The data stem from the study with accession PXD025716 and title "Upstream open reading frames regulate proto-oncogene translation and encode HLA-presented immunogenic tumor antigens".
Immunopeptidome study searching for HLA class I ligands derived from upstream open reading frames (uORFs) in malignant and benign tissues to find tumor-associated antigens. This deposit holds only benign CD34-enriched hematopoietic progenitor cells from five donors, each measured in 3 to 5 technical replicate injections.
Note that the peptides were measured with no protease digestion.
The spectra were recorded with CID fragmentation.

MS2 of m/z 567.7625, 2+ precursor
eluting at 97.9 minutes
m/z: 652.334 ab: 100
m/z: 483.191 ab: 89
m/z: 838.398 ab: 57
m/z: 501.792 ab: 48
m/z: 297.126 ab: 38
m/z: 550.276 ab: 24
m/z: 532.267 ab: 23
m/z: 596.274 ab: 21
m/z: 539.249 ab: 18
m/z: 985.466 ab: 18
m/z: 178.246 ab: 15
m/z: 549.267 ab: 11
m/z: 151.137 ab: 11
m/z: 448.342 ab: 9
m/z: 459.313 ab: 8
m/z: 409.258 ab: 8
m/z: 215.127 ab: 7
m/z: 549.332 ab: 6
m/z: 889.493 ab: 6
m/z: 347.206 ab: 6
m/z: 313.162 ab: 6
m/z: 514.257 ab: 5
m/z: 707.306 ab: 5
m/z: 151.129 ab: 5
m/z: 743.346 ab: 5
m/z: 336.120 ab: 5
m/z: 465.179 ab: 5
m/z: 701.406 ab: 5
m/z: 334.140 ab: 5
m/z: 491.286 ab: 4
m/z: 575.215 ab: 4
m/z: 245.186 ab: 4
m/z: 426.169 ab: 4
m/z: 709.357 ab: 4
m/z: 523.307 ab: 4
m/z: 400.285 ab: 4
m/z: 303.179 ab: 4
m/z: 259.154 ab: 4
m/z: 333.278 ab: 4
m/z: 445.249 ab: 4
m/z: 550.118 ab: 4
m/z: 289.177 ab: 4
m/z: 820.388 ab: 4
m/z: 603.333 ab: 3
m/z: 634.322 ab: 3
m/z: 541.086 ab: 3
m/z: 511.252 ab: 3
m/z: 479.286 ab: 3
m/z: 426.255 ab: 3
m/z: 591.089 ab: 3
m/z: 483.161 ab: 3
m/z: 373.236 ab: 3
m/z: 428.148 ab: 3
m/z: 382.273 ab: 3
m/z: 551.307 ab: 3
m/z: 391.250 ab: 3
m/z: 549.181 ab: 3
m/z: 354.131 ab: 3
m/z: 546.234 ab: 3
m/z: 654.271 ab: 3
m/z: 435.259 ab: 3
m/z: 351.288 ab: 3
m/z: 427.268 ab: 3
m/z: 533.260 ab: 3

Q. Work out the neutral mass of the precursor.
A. 1133.510 Da, which is the difference m/z − 1.00728 multiplied by 2.

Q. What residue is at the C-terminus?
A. Residue: methionine (M).

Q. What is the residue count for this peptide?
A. Number of residues: 9.

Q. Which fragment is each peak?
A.
297.13: y2 +FM
426.17: y3 +E
483.19: y4 +G
596.27: y5 +I
743.35: y6 +F
539.25: b4
652.33: b5 +I
709.36: b6 +G
838.40: b7 +E
985.47: b8 +F
465.18: y4-H2O
634.32: b5-H2O
820.39: b7-H2O
511.25: a4
334.14: internal GEF

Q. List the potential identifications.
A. IYDFIGEFM
Est. probability: 0.99
Alternatives: none

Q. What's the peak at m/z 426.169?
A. m/z 426.169 is assigned as y3, that is, the last 3 residues (EFM), charge 1+.

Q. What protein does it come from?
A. BOS complex subunit TMEM147 (TMEM147, Q9BVK8), residues 64 to 72.

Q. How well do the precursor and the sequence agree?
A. The calculated m/z is 567.7624, so the error is +0.1 ppm.